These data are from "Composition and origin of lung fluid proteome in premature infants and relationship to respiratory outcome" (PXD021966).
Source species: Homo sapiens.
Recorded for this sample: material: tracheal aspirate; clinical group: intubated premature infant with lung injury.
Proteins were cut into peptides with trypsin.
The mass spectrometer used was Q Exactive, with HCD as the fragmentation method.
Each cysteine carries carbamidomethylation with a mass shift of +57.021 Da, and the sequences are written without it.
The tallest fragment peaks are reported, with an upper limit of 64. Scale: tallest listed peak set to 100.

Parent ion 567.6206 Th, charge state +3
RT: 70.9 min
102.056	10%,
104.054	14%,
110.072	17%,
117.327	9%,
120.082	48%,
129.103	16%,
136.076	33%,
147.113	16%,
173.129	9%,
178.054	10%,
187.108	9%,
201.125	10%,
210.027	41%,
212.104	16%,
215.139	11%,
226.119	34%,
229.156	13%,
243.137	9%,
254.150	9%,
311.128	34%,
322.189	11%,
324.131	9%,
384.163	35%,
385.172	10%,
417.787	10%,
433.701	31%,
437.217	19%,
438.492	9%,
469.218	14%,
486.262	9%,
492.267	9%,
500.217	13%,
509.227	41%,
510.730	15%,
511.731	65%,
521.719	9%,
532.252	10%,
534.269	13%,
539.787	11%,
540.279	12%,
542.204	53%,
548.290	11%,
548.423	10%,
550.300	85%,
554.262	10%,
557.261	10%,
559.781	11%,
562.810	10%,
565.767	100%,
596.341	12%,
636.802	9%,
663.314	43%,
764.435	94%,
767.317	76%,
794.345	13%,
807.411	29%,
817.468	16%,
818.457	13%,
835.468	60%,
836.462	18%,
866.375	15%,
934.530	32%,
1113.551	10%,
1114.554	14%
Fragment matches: 322.189 -> y2 | 437.217 -> y3 | 550.300 -> y4 | 764.435 -> y6 | 835.468 -> y7 | 934.530 -> y8 | 324.131 -> b3 | 542.204 -> b5 | 767.317 -> b7 | 384.163 -> b7++ | 433.701 -> b8++ | 469.218 -> b9++ | 817.468 -> y7-H2O | 311.128 -> b6-H2O++ | 510.730 -> b10-H2O++ | 215.139 -> internal-TL | 226.119 -> internal-PQ | 102.056 -> immonium E | 104.054 -> immonium M | 110.072 -> immonium H | 120.082 -> immonium F
Possible identities:
- GHEMSPQVATLIDRF, very strong, 99%
PTMs: none
Precursor error: +2.8 ppm
Cleavages seen: 8 of 14
Neutral mass: 1699.840 Da
Peptide ends: one end was not made by the enzyme
Order taken from the database: G1-E3, M4-S5, P6-Q7, T10-L11, R14-F15